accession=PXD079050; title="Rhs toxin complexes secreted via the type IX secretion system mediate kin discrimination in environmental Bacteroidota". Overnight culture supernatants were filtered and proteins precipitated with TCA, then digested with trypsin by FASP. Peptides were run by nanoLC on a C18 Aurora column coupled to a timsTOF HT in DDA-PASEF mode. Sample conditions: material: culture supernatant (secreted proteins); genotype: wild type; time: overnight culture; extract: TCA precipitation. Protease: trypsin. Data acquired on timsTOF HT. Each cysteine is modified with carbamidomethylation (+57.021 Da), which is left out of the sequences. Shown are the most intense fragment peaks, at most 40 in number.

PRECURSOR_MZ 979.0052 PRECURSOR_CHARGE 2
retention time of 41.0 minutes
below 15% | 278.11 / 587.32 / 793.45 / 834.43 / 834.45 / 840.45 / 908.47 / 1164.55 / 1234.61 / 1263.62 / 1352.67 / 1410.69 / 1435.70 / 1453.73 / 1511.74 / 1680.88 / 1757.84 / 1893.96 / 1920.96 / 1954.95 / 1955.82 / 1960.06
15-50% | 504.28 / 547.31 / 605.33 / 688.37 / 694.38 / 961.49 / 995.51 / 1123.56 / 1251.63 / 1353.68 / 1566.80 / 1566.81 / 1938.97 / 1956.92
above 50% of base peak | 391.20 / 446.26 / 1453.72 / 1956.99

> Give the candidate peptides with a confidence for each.
NYIITTQQSDVFTPTTK, firm, 99%

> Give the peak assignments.
278.11: b2
391.20: b3
446.26: y4
504.28: b4
547.31: y5
587.32: b5-H2O
605.33: b5
688.37: b6-H2O
694.38: y6
793.45: y7
834.43: b7
840.45: y15++
908.47: y8
995.51: y9
1123.56: y10
1164.55: b10
1234.61: y11-NH3
1251.63: y11
1263.62: b11
1352.67: y12
1410.69: b12
1435.70: y13-H2O
1453.72: y13
1511.74: b13
1566.80: y14
1956.99: precursor

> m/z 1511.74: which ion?
You are looking at b13 at m/z 1511.74, which corresponds to the first 13 residues (NYIITTQQSDVFT), charge 1+.

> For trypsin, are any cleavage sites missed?
Zero missed sites.

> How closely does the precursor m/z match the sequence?
The theoretical m/z is 978.9993, which gives an error of +6.0 ppm.

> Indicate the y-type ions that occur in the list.
y4, y5, y6, y7, y8, y9, y10, y11, y12, y13, y14 and y15.